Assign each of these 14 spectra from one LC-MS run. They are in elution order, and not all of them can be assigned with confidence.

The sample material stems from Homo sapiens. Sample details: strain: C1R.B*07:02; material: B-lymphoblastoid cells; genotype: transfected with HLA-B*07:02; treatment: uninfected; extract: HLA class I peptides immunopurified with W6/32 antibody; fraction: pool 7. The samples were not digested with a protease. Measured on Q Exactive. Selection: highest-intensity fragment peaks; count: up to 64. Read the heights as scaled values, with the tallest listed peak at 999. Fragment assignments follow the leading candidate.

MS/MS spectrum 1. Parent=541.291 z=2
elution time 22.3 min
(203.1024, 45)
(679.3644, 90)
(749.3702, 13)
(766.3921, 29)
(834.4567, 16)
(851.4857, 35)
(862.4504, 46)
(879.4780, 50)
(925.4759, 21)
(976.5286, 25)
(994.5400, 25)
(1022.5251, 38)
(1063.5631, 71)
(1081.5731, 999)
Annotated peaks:
y2 +PS	203.1024
y9	925.4759
b6	679.3644
b7 +S	766.3921
b8 +L	879.4780
b9 +P	976.5286
b7-NH3	749.3702
b8-NH3	862.4504
a8	851.4857
precursor	1081.5731
Candidates:
#1 RPRPGDSLPS [98%]
Modified residues: none | Cleavages seen: 5 of 9 | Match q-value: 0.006

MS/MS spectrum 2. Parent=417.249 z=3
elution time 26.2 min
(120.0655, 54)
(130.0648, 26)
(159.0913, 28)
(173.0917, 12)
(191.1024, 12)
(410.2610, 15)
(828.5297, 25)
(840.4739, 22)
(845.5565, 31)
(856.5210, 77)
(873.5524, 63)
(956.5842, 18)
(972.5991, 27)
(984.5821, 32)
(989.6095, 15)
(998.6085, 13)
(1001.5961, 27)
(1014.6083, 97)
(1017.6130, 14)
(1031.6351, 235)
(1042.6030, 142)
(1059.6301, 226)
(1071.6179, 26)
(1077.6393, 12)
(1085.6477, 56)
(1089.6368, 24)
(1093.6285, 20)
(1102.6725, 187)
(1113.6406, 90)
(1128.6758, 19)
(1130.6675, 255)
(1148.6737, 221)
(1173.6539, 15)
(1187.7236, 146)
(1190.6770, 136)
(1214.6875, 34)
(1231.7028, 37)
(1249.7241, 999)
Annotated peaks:
y1 +T	120.0655
y2 +A	191.1024
y7	840.4739
y9 +PR	1093.6285
b3 +RPR	410.2610
b7	873.5524
b8 +W	1059.6301
b9 +A	1130.6675
y2-H2O	173.0917
b7-NH3	856.5210
b8-NH3	1042.6030
b9-NH3	1113.6406
a7	845.5565
a8	1031.6351
a9	1102.6725
precursor	1249.7241
imm W	159.0913
Candidates:
#1 RPRPRPLWAT [90%]
Modified residues: none | Cleavages seen: 5 of 9 | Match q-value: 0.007

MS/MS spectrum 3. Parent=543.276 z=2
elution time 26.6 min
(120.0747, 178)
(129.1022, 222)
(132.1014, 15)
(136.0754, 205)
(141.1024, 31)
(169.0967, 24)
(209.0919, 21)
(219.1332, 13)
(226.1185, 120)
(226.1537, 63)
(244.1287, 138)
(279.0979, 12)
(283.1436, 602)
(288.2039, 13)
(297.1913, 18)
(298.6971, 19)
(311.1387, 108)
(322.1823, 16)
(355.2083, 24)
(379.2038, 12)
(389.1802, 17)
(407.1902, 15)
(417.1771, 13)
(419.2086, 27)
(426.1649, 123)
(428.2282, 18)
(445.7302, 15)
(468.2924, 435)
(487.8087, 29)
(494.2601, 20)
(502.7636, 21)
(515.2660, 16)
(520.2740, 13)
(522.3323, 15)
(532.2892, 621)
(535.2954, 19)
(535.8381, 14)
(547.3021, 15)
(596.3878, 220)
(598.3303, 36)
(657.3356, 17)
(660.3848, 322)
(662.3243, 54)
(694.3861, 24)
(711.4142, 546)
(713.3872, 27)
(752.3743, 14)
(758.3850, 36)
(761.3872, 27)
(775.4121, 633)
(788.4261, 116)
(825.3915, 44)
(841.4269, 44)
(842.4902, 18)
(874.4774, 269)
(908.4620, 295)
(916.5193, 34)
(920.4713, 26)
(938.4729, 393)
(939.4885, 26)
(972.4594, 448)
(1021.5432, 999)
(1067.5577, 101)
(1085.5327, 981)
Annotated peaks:
y1 +I	132.1014
y2 +R	288.2039
y4 +PM[Oxidation]	532.2892
y5 +K	660.3848
y6 +D	775.4121
y7 +Y	938.4729
b2 +FY	311.1387
b3 +D	426.1649
y4-CH4SO	468.2924
y4-NH3	515.2660
y5-CH4SO	596.3878
y5-NH3²⁺	322.1823
y6-CH4SO	711.4142
y6-NH3	758.3850
y6-H2O²⁺	379.2038
y7-CH4SO	874.4774
y7-H2O	920.4713
a2	283.1436
int YDK	407.1902
imm Y	136.0754
Candidates:
#1 FYDKPM[Oxidation]RI [98%]
Modified residues: oxidation on M6 | Cleavages seen: 6 of 7 | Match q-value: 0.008

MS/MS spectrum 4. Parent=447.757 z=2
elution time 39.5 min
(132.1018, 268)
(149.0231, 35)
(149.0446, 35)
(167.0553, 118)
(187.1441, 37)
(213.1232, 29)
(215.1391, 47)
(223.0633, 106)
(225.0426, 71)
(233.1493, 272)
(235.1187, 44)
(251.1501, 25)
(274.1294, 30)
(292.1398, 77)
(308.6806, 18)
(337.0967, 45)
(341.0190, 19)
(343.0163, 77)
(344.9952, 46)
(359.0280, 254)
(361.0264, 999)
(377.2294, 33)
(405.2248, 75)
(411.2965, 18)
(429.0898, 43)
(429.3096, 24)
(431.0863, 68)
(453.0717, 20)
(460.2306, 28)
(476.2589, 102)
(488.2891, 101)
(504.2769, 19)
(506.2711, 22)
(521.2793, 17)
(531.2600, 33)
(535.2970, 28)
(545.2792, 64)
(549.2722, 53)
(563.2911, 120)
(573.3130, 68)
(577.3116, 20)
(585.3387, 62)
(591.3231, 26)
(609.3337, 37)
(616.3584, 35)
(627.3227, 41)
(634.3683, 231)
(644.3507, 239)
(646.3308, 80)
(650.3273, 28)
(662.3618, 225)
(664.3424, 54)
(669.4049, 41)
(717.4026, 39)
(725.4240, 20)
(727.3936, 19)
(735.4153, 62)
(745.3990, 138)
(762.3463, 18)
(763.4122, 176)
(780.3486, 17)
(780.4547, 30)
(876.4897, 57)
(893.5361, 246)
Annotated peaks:
y1 +L	132.1018
y2 +T	233.1493
b3 +GPH	292.1398
b4 +I	405.2248
b5 +A	476.2589
b6 +S	563.2911
b7 +V	662.3618
b8 +T	763.4122
y2-H2O	215.1391
b3-H2O	274.1294
b6-H2O	545.2792
b7-H2O	644.3507
b8-H2O	745.3990
a4	377.2294
a6	535.2970
a7	634.3683
a8	735.4153
int PHIAS	506.2711
Candidates:
#1 GPHIASVTL [98%]
Modified residues: none | Cleavages seen: 6 of 8 | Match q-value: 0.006

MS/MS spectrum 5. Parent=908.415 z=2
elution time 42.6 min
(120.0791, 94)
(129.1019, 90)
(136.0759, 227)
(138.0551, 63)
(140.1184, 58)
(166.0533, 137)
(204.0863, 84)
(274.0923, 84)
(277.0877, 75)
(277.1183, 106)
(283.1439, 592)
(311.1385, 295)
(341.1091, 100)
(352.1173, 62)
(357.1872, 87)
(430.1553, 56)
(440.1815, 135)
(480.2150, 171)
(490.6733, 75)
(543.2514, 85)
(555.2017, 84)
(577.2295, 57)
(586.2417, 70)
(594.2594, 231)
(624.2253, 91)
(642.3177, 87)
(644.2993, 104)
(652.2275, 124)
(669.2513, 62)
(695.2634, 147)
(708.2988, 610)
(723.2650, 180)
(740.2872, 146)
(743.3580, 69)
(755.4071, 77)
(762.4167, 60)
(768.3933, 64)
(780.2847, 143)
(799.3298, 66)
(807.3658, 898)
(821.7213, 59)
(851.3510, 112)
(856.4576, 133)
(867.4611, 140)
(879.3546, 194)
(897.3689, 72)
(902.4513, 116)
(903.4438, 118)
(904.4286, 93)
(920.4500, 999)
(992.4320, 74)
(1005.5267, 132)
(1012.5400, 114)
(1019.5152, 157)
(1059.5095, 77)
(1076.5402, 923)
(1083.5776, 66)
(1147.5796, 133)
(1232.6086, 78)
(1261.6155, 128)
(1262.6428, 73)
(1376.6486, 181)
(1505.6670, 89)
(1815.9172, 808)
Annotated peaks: no ion series assigned
Candidates: not identified

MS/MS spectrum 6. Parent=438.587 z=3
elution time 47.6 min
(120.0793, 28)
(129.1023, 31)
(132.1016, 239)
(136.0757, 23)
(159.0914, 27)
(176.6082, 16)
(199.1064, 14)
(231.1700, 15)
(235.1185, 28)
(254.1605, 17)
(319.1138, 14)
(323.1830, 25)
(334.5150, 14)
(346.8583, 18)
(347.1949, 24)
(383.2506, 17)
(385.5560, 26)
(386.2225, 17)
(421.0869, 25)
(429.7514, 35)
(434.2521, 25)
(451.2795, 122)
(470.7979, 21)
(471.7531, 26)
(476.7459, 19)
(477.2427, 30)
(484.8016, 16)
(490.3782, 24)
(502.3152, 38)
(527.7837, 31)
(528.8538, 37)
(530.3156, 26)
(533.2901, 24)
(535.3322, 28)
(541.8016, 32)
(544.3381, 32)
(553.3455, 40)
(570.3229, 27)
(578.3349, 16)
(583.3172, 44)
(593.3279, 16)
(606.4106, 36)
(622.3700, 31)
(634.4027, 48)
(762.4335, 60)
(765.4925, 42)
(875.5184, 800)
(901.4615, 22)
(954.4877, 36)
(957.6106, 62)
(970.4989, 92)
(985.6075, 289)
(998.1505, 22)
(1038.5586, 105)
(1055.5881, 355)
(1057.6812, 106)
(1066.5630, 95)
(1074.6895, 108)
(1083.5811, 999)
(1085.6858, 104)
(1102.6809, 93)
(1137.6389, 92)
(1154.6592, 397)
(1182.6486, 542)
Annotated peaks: no ion series assigned
Candidates: not identified

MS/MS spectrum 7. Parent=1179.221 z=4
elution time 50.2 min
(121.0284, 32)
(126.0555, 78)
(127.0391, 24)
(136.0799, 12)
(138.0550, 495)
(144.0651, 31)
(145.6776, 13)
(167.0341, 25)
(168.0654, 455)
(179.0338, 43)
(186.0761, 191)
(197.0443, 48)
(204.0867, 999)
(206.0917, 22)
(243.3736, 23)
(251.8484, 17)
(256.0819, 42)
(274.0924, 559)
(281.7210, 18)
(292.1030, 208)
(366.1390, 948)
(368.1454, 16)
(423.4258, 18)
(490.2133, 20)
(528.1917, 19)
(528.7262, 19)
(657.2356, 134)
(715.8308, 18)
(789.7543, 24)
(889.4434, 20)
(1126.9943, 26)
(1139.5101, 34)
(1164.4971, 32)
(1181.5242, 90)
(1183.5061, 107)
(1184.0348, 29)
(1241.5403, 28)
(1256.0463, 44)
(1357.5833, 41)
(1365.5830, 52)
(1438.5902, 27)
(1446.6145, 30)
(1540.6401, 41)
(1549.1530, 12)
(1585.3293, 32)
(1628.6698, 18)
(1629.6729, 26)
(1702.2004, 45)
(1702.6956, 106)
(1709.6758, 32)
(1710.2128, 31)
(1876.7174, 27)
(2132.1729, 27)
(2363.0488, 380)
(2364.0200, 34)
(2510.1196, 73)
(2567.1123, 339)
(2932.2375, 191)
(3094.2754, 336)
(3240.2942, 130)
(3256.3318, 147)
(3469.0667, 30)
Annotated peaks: no ion series assigned
Candidates: no reliable match

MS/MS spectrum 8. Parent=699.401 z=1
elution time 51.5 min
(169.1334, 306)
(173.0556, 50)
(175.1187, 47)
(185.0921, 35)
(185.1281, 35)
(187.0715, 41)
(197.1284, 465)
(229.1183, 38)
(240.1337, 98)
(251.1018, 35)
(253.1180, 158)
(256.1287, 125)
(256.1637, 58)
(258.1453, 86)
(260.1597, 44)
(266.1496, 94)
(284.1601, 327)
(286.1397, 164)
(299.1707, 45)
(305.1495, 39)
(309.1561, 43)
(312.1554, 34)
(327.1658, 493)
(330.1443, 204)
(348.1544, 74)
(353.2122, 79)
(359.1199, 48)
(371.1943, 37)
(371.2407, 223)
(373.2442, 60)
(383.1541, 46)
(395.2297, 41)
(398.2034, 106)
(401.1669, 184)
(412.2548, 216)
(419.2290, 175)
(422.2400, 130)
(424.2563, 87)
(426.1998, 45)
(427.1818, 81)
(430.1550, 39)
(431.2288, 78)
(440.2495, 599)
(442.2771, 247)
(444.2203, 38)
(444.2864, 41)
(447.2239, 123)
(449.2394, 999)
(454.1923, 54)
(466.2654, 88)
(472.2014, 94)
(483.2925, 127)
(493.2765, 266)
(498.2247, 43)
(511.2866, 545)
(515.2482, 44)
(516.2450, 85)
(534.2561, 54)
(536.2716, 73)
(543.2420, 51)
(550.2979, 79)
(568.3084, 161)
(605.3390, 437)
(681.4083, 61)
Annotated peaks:
y3 +AGL	260.1597
y4 +L	373.2442
b2 +SP	185.0921
b3 +A	256.1287
b4 +A	327.1658
b5 +L	440.2495
b6 +A	511.2866
b7 +G	568.3084
b4-H2O	309.1561
b5-H2O	422.2400
b6-H2O	493.2765
b7-H2O	550.2979
a4	299.1707
a5	412.2548
a6	483.2925
int PAA	240.1337
int AAL	256.1637
int PAALA	424.2563
Candidates:
#1 SPAALAGL [95%]
Modified residues: none | Cleavages seen: 6 of 7 | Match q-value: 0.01

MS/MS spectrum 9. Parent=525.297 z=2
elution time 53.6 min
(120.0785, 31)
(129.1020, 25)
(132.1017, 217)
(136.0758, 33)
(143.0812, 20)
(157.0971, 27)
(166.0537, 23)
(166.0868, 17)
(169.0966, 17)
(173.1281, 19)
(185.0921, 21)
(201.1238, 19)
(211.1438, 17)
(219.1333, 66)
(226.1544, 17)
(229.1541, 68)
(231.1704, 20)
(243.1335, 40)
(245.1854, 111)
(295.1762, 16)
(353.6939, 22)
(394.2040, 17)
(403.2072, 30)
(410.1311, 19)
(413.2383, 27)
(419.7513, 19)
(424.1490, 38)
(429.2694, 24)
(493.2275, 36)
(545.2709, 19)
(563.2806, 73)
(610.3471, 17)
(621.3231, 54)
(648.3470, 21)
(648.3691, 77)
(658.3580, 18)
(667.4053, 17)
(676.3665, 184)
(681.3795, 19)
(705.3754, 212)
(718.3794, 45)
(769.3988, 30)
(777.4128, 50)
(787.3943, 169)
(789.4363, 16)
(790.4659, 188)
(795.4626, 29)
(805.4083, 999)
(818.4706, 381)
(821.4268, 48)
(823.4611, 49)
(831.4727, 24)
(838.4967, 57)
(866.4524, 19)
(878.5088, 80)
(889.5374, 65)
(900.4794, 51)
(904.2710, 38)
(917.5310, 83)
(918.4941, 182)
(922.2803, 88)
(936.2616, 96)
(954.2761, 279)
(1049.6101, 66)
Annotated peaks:
y1 +L	132.1017
y2 +I	245.1854
b2 +SP	185.0921
b5 +KSY	563.2806
b6 +L	676.3665
b7 +E	805.4083
b7²⁺	403.2072
b8 +I	918.4941
b3-H2O	295.1762
b5-H2O	545.2709
b6-H2O	658.3580
b7-H2O	787.3943
b7-H2O²⁺	394.2040
b8-H2O	900.4794
a2	157.0971
a6	648.3691
a7	777.4128
int PK	226.1544
int LE	243.1335
int SYLE	493.2275
int PKSYLE	718.3794
imm Y	136.0758
Candidates:
#1 SPKSYLEIL [85%]
#2 KFTDALELL [5%]
Modified residues: none | Cleavages seen: 5 of 8 | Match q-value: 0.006

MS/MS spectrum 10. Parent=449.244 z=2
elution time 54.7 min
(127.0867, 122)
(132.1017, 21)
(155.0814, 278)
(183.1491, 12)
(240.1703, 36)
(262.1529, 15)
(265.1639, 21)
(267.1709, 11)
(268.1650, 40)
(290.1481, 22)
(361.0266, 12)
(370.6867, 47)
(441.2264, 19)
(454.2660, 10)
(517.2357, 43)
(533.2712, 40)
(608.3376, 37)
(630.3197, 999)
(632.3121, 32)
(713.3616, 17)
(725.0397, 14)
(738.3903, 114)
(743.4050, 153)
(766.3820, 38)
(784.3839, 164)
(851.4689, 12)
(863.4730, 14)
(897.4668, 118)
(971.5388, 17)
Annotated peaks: no ion series assigned
Candidates: no peptide assigned

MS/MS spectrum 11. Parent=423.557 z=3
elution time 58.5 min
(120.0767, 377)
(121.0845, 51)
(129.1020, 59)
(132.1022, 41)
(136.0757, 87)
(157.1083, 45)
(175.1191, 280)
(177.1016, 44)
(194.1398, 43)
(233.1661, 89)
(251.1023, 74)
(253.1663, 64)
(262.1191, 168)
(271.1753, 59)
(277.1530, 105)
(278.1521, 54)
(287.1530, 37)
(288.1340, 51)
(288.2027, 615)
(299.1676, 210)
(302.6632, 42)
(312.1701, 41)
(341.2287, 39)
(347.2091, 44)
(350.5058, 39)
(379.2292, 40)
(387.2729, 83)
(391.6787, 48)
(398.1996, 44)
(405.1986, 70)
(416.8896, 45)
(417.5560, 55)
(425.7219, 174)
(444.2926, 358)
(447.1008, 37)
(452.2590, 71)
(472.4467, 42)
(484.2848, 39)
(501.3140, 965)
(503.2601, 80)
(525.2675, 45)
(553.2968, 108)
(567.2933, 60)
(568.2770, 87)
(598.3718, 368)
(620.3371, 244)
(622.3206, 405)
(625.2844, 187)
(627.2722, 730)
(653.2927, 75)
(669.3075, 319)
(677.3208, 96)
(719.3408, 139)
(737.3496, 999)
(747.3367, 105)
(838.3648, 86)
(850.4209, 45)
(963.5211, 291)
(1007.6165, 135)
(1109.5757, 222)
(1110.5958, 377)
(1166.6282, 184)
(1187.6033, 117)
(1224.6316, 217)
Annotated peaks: no ion series assigned
Candidates: none found

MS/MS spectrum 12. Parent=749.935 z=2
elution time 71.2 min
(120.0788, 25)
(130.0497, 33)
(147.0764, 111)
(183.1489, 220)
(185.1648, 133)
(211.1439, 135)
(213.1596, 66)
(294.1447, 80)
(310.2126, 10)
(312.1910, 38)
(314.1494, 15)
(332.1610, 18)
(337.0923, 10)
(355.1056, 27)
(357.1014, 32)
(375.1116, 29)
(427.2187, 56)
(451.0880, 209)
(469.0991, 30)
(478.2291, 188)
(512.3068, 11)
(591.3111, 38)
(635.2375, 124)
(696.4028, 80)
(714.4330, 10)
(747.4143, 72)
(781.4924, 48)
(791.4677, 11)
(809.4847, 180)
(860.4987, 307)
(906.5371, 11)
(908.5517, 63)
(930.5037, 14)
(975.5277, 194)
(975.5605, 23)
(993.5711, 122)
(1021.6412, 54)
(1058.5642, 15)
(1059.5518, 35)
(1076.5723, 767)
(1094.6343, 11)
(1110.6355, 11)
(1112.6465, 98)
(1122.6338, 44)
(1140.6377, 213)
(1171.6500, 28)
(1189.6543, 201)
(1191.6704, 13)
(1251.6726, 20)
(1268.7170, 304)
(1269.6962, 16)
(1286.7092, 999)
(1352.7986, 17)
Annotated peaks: no ion series assigned
Candidates: unidentified

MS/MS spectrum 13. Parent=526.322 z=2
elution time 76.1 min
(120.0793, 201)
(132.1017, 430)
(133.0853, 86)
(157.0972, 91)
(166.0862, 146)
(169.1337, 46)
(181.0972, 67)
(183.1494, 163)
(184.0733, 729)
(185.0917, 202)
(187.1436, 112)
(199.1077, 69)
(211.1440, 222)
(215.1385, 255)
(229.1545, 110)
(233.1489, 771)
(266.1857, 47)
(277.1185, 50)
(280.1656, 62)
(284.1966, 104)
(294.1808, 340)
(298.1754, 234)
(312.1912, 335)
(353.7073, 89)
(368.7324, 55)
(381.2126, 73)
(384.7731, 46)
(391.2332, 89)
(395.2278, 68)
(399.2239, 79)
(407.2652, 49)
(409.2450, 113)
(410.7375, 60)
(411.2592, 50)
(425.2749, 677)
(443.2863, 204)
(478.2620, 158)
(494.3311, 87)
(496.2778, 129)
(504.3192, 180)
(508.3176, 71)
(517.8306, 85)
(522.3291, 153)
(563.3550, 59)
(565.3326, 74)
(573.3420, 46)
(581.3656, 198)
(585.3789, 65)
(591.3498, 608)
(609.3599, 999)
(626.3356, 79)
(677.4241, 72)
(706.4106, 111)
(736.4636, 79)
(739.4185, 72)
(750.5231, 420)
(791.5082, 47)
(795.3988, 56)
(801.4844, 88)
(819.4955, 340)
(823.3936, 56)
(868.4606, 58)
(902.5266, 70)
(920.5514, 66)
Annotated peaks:
y1 +L	132.1017
y2 +T	233.1489
y4 +LP	443.2863
b2 +LP	211.1440
b3 +S	298.1754
b4 +L	411.2592
b5 +P	508.3176
b6 +T	609.3599
b8 +LP	819.4955
b9 +T	920.5514
y2-H2O	215.1385
y3-H2O	312.1912
y4-H2O	425.2749
y7-H2O	736.4636
b3-H2O	280.1656
b6-H2O	591.3498
b8-H2O	801.4844
b9-H2O	902.5266
a2	183.1494
a6	581.3656
int PS-CO	157.0972
int PT-H2O	181.0972
int PS	185.0917
int PT	199.1077
int PSLP	395.2278
int SLPT	399.2239
int PTLP	409.2450
int PSLPT	496.2778
Candidates:
#1 LPSLPTLPTL [85%]
#2 LPSLPTPLTL [15%]
Modified residues: none | Cleavages seen: 7 of 9 | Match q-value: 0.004

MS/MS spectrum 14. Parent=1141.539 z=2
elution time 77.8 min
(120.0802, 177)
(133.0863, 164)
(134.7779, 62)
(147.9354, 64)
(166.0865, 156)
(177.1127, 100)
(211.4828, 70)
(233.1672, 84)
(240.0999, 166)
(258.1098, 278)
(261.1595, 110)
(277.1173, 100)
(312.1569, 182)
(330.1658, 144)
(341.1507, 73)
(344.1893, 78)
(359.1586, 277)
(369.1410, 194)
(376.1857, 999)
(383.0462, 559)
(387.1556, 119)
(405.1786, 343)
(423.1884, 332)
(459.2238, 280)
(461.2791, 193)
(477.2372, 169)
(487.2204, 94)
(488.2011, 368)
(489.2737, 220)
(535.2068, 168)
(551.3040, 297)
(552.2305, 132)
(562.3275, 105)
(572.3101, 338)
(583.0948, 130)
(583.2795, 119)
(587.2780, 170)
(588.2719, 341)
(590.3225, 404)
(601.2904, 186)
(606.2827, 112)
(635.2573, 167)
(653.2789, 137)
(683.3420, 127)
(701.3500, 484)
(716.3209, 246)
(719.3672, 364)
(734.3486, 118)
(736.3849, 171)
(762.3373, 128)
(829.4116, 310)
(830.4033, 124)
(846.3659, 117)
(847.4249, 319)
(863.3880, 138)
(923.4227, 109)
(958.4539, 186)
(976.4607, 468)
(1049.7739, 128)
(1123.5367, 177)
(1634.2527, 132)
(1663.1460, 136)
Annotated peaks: no ion series assigned
Candidates: not identified